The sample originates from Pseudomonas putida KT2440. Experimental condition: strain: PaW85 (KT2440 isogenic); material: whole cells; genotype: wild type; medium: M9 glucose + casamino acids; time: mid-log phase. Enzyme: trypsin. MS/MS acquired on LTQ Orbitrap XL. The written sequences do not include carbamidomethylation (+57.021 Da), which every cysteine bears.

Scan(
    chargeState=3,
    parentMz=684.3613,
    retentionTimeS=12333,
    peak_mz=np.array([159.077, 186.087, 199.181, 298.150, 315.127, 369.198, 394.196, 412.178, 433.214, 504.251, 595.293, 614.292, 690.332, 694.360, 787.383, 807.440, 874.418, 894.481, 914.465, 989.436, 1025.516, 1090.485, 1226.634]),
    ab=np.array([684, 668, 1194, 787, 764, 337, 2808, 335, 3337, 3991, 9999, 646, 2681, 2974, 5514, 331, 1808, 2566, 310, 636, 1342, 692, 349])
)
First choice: ASGQAQGILSLMSIVPEHGR
Confidence in the match: 90%
Modifications: none | Molecular formula: C87H147N27O28S | Calculated monoisotopic mass: 2050.0630 Da | Precursor error: -0.4 ppm | Source protein: Acetyltransferase, GNAT family (PP_5345, Q88C38) | Location: 87-106 | Measured neutral mass: 2050.062 Da | Order taken from the database: A1-S2, G3-L11, P16-E17, H18-R20
Peak identities: 159.077 b2, 186.087 int GQ, 298.150 y5^2, 369.198 y3, 504.251 y9-18^2, 595.293 y5, 694.360 y6, 807.440 y7, 894.481 y8, 1025.516 y9
Probable second peptide in the scan: ADQWLLYATDSPWAGNSR [z=3] - 315.127 b3, 433.214 y4, 614.292 b5, 690.332 y6, 787.383 y7, 874.418 y8, 989.436 y9, 1090.485 y10